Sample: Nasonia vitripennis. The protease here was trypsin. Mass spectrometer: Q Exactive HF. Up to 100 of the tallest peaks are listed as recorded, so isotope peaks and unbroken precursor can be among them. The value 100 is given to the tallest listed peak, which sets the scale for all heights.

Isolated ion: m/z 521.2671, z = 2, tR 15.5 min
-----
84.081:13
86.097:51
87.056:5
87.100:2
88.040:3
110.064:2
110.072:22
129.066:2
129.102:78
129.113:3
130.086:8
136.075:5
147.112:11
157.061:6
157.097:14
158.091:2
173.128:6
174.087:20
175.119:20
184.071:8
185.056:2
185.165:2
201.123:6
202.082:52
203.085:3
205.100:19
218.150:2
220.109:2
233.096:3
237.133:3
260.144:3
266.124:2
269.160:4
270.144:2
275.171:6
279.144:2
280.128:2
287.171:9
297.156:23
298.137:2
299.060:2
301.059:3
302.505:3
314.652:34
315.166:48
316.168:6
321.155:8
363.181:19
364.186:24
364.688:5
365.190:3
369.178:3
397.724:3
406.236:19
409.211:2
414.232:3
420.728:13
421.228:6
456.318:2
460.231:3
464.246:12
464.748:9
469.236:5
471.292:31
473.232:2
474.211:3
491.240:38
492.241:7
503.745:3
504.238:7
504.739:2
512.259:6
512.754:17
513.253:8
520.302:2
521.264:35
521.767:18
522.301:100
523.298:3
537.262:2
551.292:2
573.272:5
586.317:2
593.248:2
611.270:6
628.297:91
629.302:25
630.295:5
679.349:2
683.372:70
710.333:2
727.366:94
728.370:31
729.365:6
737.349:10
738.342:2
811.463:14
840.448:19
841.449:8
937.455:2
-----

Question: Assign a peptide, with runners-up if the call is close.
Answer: NSIVHQGMR, 99%

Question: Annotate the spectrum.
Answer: 86.097 = imm L/I, 87.056 = a(1), 87.100 = imm L/I M+1, 110.072 = imm H, 129.113 = imm R, 158.091 = y(1)-NH3, 173.128 = internal-SI-CO, 174.087 = a(2), 175.119 = y(1), 184.071 = b(2)-H2O, 185.056 = b(2)-NH3, 201.123 = internal-SI, 202.082 = b(2), 203.085 = b(2) M+1, 237.133 = internal-VH, 266.124 = internal-HQ, 287.171 = a(3), 297.156 = b(3)-H2O, 298.137 = b(3)-NH3, 314.652 = y(5)^2, 315.166 = b(3), 316.168 = b(3) M+1, 363.181 = y(3), 364.186 = y(6)^2, 364.688 = y(6)^2 M+1, 365.190 = internal-VHQ, 414.232 = b(4), 420.728 = y(7)^2, 421.228 = y(7)^2 M+1, 464.246 = y(8)^2, 464.748 = y(8)^2 M+1, 474.211 = y(4)-NH3, 491.240 = y(4), 492.241 = y(4) M+1, 512.259 = precursor-H2O^2, 512.754 = precursor-NH3^2, 513.253 = precursor-NH3^2 M+1, 521.264 = precursor^2, 521.767 = precursor^2 M+1, 523.298 = a(5), 551.292 = b(5), 611.270 = y(5)-NH3, 628.297 = y(5), 629.302 = y(5) M+1, 679.349 = b(6), 710.333 = y(6)-NH3, 727.366 = y(6), 728.370 = y(6) M+1, 840.448 = y(7), 841.449 = y(7) M+1

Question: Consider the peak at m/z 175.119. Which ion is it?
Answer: Peak m/z 175.119 -> y(1): the last residue (R), charge 1+.

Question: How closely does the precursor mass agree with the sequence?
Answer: Computed m/z 521.2666, giving +1.1 ppm error.

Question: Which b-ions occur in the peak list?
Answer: b2, b3, b4, b5 and b6.

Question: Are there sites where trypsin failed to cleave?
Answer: Missed sites: 0.